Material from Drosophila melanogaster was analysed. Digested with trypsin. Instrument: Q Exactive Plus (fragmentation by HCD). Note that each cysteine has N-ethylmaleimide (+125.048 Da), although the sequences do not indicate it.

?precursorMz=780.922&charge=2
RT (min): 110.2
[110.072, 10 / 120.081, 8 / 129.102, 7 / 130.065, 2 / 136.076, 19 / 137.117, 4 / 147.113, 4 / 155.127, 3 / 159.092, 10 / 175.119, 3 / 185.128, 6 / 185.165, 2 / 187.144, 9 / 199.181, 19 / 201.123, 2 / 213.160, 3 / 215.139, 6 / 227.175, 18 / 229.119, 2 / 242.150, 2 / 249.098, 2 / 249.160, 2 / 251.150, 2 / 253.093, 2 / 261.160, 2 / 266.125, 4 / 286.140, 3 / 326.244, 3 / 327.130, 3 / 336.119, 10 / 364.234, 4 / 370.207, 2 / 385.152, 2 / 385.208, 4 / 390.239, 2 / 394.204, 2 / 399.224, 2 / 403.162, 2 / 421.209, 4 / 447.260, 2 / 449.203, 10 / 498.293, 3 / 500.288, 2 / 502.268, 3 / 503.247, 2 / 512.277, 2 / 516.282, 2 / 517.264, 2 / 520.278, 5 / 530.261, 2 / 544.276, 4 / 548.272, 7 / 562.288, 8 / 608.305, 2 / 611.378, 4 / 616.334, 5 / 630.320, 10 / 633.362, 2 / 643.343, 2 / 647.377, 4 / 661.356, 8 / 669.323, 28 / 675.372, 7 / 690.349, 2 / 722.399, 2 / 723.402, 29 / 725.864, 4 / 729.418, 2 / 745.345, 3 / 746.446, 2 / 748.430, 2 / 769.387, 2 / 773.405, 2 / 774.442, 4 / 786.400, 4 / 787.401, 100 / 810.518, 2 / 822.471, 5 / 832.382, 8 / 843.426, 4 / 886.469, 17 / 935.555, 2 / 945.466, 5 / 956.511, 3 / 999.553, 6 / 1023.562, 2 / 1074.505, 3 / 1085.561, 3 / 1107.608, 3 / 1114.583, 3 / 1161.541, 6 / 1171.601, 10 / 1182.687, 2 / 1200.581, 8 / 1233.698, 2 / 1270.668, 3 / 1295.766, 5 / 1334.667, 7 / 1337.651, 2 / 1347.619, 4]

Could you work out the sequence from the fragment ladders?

A precursor at m/z 780.922 with charge 2+ means a neutral mass of 1559.829 Da.

y series, C-terminal end first, starting from the mass of water plus a proton (19.018):
y1 185.128: +166.110 = R(+10.01)
y(n) 502.268: +317.140 = a gap of unknown composition
y(n) 690.349: +188.081 = a gap (could be G + M, or S + T, in either order)
y(n) 787.401: +97.052 = P
y(n) 886.469: +99.068 = V
y(n) 999.553: +113.084 = L/I
y(n) 1114.583: +115.030 = D
y(n) 1171.601: +57.018 = G
y(n) 1334.667: +163.066 = Y
The gap from the last y ion to the whole peptide (MH+) is 226.17, which corresponds to a gap consistent with L/I + L/I

In the b series, reading runs from the N-terminus and begins at a proton (1.007):
b2 227.175: +226.168 = a gap consistent with L/I + L/I
b3 390.239: +163.064 = Y
b4 447.260: +57.021 = G
b5 562.288: +115.028 = D
b6 675.372: +113.084 = L/I
b7 774.442: +99.070 = V

Result: <gap 226.168>YGDLVP<gap 188.081><gap 317.140>R(+10.01), incomplete where a mass is shown. L = Leu or Ile.

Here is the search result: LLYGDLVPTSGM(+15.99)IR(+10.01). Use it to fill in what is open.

226.168 Da is LL, whose residues add up to 226.168.
188.081 Da is TS, whose residues add up to 188.080.
317.140 Da is GM(+15.99)I, whose residues add up to 317.141.
Calculated mass 1559.826 Da; observed 1559.829 Da.

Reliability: very strong, 99%
Fragment ions: immonium Y 136.076, y1 185.128, internal-LV-CO 185.165, a2 199.181, internal-DL-CO 201.123, internal-LV 213.160, b2 227.175, internal-DL 229.119, internal-GDL 286.140, internal-YGD 336.119, internal-GDLV 385.208, b3 390.239, y7^2 394.204, b4 447.260, internal-LYGD 449.203, y4 502.268, b5-H2O 544.276, b5 562.288, a6 647.377, b6 675.372, y6 690.349, y7-CH4SO 723.402, a7 746.446, y7-H2O 769.387, b7 774.442, y7 787.401, y8-CH4SO 822.471, y8 886.469, y9-CH4SO 935.555, y9 999.553, y11-CH4SO 1107.608, y10 1114.583, y11 1171.601, y12-CH4SO 1270.668, y12 1334.667